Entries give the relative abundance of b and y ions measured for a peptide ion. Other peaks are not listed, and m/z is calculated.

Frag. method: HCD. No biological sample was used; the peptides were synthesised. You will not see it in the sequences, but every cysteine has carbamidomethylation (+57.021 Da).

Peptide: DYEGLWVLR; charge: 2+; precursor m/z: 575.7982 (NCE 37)
175.119 : 2974 [y1]
279.098 : 2502 [b2]
287.179 : 65 [y4(2+)]
288.203 : 1940 [y2]
387.271 : 2461 [y3]
408.140 : 414 [b3]
465.162 : 581 [b4]
573.351 : 5850 [y4]
578.246 : 44 [b5]
686.435 : 1514 [y5]
743.456 : 10000 [y6]
764.325 : 68 [b6]
872.499 : 8413 [y7]

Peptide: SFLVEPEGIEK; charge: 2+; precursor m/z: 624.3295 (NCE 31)
147.113 : 384 [y1]
235.108 : 9077 [b2]
276.155 : 716 [y2]
336.682 : 245 [y6(2+)]
348.192 : 5439 [b3]
389.239 : 210 [y3]
446.261 : 1379 [y4]
447.260 : 905 [b4]
575.304 : 380 [y5]
576.303 : 303 [b5]
672.356 : 10000 [y6]
673.356 : 1628 [b6]
801.399 : 5239 [y7]
802.398 : 989 [b7]
900.467 : 6509 [y8]
1013.551 : 3369 [y9]

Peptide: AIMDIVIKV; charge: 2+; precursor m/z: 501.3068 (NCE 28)
118.086 : 1155 [y1]
185.128 : 3433 [b2]
246.181 : 2328 [y2]
316.169 : 240 [b3]
359.265 : 1172 [y3]
409.246 : 547 [y7(2+)]
431.196 : 441 [b4]
458.334 : 911 [y4]
465.788 : 203 [y8(2+)]
544.280 : 430 [b5]
571.418 : 1400 [y5]
643.348 : 765 [b6]
686.445 : 2500 [y6]
756.432 : 151 [b7]
817.485 : 10000 [y7]
930.569 : 198 [y8]

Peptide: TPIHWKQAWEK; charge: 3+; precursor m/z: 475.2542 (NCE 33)
147.113 : 4439 [y1]
199.108 : 1624 [b2]
276.155 : 1617 [y2]
312.192 : 253 [b3]
382.216 : 656 [b6(2+)]
395.216 : 780 [y6(2+)]
446.245 : 508 [b7(2+)]
449.251 : 1045 [b4]
462.235 : 1719 [y3]
481.764 : 263 [b8(2+)]
488.256 : 1978 [y7(2+)]
533.272 : 2729 [y4]
556.785 : 10000 [y8(2+)]
574.804 : 349 [b9(2+)]
613.327 : 4723 [y9(2+)]
635.330 : 560 [b5]
639.325 : 520 [b10(2+)]
661.330 : 2718 [y5]
661.854 : 6363 [y10(2+)]
763.425 : 1010 [b6]
789.425 : 1760 [y6]
975.505 : 2309 [y7]
1112.564 : 552 [y8]

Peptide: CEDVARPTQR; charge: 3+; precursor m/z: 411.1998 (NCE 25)
175.119 : 1417 [y1]
290.081 : 1097 [b2]
303.178 : 396 [y2]
329.193 : 562 [y5(2+)]
364.712 : 2812 [y6(2+)]
366.161 : 544 [b6(2+)]
414.246 : 2385 [y7(2+)]
471.759 : 10000 [y8(2+)]
501.278 : 1089 [y4]
536.281 : 3452 [y9(2+)]

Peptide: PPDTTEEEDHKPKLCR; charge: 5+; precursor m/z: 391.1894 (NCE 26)
175.119 : 1824 [y1]
195.113 : 679 [b2]
310.140 : 2859 [b3]
313.517 : 10000 [y7(3+)]
335.150 : 1151 [y2]
337.194 : 4490 [y5(2+)]
351.859 : 835 [y8(3+)]
394.873 : 916 [y9(3+)]
401.242 : 4236 [y6(2+)]
411.187 : 7861 [b4]
437.887 : 4541 [y10(3+)]
448.234 : 2313 [y3]
469.771 : 2446 [y7(2+)]
480.902 : 3748 [y11(3+)]
512.235 : 2720 [b5]
527.285 : 2175 [y8(2+)]
591.806 : 3074 [y9(2+)]
673.381 : 3330 [y5]

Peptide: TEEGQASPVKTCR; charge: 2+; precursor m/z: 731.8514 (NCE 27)
231.098 : 2610 [b2]
335.150 : 709 [y2]
360.140 : 657 [b3]
436.197 : 1681 [y3]
523.774 : 602 [y9(2+)]
545.220 : 546 [b5]
552.285 : 5000 [y10(2+)]
564.292 : 1649 [y4]
616.257 : 677 [b6]
616.806 : 10000 [y11(2+)]
681.328 : 1920 [y12(2+)]
760.413 : 7974 [y6]
847.445 : 7212 [y7]
918.483 : 6206 [y8]
1046.541 : 622 [y9]
1103.563 : 2308 [y10]
1232.605 : 1864 [y11]

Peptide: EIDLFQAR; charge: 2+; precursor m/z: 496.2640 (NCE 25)
175.119 : 553 [y1]
243.134 : 980 [b2]
246.156 : 1693 [y2]
261.145 : 196 [y4(2+)]
317.687 : 457 [y5(2+)]
358.161 : 707 [b3]
374.215 : 4258 [y3]
375.201 : 118 [y6(2+)]
431.743 : 112 [y7(2+)]
471.245 : 147 [b4]
521.283 : 10000 [y4]
618.313 : 26 [b5]
634.367 : 2260 [y5]
746.372 : 20 [b6]
749.394 : 7656 [y6]
817.409 : 16 [b7]
862.478 : 106 [y7]

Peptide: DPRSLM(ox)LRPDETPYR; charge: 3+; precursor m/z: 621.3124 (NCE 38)
175.119 : 9549 [y1]
213.087 : 1011 [b2]
435.235 : 2682 [y3]
439.206 : 2229 [y7(2+)]
517.257 : 772 [y8(2+)]
536.283 : 4861 [y4]
541.792 : 4272 [b9(2+)]
569.304 : 315 [b5]
573.799 : 1698 [y9(2+)]
647.316 : 1800 [y10(2+)]
665.325 : 9097 [y5]
747.375 : 2219 [y12(2+)]
780.352 : 1620 [y6]
877.405 : 10000 [y7]
985.525 : 337 [b8]